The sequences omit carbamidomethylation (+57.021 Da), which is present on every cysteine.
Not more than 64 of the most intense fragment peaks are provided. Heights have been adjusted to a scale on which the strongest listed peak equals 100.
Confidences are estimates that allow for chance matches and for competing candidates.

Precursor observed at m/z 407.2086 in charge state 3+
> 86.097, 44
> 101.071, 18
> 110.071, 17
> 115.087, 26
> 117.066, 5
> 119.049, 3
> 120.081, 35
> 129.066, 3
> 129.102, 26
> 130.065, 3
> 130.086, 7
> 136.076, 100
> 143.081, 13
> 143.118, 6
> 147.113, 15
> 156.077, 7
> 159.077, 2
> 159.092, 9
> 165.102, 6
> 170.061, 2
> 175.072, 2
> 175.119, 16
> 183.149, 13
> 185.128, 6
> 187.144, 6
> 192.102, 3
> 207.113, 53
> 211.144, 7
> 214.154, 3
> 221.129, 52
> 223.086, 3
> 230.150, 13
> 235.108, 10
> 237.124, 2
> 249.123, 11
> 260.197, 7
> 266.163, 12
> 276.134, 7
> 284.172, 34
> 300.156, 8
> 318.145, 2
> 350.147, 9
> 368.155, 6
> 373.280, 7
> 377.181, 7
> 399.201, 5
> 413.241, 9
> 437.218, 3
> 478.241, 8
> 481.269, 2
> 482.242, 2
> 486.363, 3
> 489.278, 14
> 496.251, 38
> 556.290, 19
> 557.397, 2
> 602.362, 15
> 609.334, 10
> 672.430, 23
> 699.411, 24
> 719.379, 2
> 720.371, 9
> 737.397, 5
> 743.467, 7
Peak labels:
147.11,y1
284.17,y2
399.20,y3
496.25,y4
609.33,y5
737.40,y6
235.11,b2
129.10,y1-H2O
130.09,y1-NH3
266.16,y2-H2O
478.24,y4-H2O
719.38,y6-H2O
720.37,y6-NH3
318.15,b3-H2O
207.11,a2
183.15,internal-LP-CO
211.14,internal-LP
221.13,internal-TF-CO
249.12,internal-TF
276.13,internal-FQ
350.15,internal-PDH
377.18,internal-TFQ
86.10,imm L/I
101.07,imm Q
110.07,imm H
120.08,imm F
136.08,imm Y
Possible identities: {"AYTFQLPDHK": "99%"}
PTMs: none | Chemical formula: C57H82N14O16 | Calculated mass: 1218.6033 Da | Backbone bonds with an ion: 7 of 9 | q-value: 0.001 | Measured neutral mass: 1218.604 Da | Stretches of unproven order: A1-Y2, T3-F4

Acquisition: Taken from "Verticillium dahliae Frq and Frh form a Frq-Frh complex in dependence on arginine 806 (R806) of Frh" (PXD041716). The sample was taken from Verticillium dahliae JR2. Experimental condition: strain: JR2; material: mycelium; medium: simulated xylem medium; time: 2 days; extract: GFP pull-down eluate. Digest: trypsin. The measurements were made on Q Exactive HF. These are deconvoluted peaks, so an ion of higher charge, the precursor included, can appear at its 1+ m/z.